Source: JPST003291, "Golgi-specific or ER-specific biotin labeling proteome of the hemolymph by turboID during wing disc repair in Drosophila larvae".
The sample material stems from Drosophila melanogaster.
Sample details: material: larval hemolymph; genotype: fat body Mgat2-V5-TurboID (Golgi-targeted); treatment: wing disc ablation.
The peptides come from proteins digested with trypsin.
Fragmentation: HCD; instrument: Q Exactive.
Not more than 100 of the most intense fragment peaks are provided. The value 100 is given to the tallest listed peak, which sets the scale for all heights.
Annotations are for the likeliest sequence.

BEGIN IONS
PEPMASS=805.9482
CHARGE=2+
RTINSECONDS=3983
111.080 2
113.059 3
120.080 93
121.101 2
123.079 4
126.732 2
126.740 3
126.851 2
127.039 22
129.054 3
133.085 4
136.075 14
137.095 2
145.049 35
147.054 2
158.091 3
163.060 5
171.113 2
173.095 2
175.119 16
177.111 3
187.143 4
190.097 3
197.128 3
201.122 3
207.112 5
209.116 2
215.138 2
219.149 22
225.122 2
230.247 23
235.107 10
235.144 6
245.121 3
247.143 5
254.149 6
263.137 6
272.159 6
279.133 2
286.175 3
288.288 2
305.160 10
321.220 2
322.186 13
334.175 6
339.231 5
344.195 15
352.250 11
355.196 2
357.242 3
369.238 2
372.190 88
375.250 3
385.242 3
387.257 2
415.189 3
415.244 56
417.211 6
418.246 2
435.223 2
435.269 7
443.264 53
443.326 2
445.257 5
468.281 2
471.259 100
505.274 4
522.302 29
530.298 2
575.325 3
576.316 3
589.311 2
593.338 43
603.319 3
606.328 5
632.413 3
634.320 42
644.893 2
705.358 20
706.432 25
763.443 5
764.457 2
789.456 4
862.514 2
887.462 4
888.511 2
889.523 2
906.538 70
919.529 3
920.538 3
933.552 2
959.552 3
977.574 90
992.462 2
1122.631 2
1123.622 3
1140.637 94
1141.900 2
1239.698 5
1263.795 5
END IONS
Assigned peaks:
175.119  y1 +R
322.186  y2 +F
435.269  y3 +L
522.302  y4 +S
593.338  y5 +A
906.538  y8 +VTI
977.574  y9 +A
1140.637  y10 +Y
1239.698  y11 +V
225.122  b2 +(pyro)-QL
372.190  b3 +F
471.259  b4 +V
634.320  b5 +Y
705.358  b6 +A
158.091  y1-NH3
305.160  y2-NH3
418.246  y3-NH3
505.274  y4-NH3
575.325  y5-H2O
576.316  y5-NH3
789.456  y7-H2O
445.257  y8-NH3^2
1122.631  y10-H2O
207.112  b2-H2O
887.462  b8-H2O
197.128  a2
344.195  a3
443.264  a4
606.328  a5
171.113  int. AV
187.143  int. TI-CO
201.122  int. VT
215.138  int. TI
219.149  int. FV-CO
235.107  int. YA
235.144  int. VY-CO
247.143  int. FV
254.149  int. AVT-H2O
263.137  int. VY
272.159  int. AVT
286.175  int. TIA
334.175  int. VYA
385.242  int. AVTI
435.223  int. YAVT
120.080  immonium F
136.075  immonium Y
Putative peptide: (pyro)-QLFVYAVTIASLFR - 0.99
Formula: C79H119N17O19
Theoretical neutral mass: 1609.8868 Da
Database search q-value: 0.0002
Taxon: Drosophila melanogaster
Stretches of unproven order: Q1-L2, V7-I9